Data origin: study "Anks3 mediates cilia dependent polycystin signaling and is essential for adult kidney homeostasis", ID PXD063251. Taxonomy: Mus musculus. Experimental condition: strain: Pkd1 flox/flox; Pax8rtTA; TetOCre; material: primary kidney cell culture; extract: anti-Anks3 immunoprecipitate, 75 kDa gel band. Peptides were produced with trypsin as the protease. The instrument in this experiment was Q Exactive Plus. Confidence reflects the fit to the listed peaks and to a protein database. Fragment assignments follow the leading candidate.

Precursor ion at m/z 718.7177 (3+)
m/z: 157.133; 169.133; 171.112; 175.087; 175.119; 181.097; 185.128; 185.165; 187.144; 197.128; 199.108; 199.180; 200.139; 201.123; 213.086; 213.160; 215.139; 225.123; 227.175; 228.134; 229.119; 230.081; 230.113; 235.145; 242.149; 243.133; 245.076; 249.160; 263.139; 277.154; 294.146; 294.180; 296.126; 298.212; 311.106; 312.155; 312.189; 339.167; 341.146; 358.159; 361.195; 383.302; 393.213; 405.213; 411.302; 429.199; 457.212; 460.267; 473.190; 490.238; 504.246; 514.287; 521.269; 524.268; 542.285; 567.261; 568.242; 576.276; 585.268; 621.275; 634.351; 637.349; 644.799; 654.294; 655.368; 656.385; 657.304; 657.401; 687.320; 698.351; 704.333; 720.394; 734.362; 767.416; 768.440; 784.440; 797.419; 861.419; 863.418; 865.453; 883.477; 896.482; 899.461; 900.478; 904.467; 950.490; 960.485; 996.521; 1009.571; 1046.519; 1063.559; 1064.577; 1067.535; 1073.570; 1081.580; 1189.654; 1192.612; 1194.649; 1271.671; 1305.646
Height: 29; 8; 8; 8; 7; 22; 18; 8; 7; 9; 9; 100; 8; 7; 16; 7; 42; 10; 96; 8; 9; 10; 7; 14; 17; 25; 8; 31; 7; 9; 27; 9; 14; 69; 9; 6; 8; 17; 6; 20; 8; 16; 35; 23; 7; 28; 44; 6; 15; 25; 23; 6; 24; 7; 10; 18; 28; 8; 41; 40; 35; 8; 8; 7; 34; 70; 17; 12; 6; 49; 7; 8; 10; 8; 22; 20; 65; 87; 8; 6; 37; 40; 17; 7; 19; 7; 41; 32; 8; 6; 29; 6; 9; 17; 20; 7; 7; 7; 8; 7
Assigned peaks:
| m/z | ion |
|---|---|
| 199.18 | a2+ |
| 227.18 | b2+ |
| 294.15 | y2+ |
| 294.18 | int(PTL-H2O) |
| 298.21 | b3+ |
| 312.19 | int(PTL) |
| 358.16 | int(IED) |
| 383.30 | a4+ |
| 393.21 | y3-CH4SO+ |
| 405.21 | int(YIQ) |
| 411.30 | b4+ |
| 429.20 | int(AIED) |
| 457.21 | y3+ |
| 473.19 | int(EDID) |
| 521.27 | y4-CH4SO+ |
| 567.26 | y4-H2O+ |
| 568.24 | y4-NH3+ |
| 585.27 | y4+ |
| 634.35 | y5-CH4SO+ |
| 637.35 | b6-H2O+ |
| 655.37 | b6+ |
| 698.35 | y5+ |
| 768.44 | b7+ |
| 797.42 | y6-CH4SO+ |
| 861.42 | y6+ |
| 863.42 | y14-H2O++ |
| 865.45 | b8-H2O+ |
| 883.48 | b8+ |
| 896.48 | y7-CH4SO+ |
| 960.49 | y7+ |
| 1009.57 | y8-CH4SO+ |
| 1063.56 | b10-H2O+ |
| 1073.57 | y8+ |
| 1081.58 | b10+ |
| 1194.65 | b11+ |
| 1271.67 | y10+ |
First choice: LLAIEDIDPTLVYIQYM[Oxidation]K
Certainty: 99%
Modified residues: oxidation on M17
Molecular formula: C100H160N20O30S
Theoretical neutral mass: 2153.1330 Da
Mass error: -0.8 ppm
Backbone bonds with an ion: 13 of 17
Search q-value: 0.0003
Protein match: Cleavage stimulation factor subunit 3 (Cstf3, Q99LI7)
Protein's organism: Mus musculus
Residues the ladder does not order: E5-D6, P9-T10, M17-K18
Probable co-eluting peptide: ELMTHHVHTYGLIMGGSNR (3+, m/z 718.35): y1+ 175.12, b2+ 243.13, y5+ 490.24, y6+ 621.28, y7+ 734.36, y9+ 904.47, y10+ 1067.54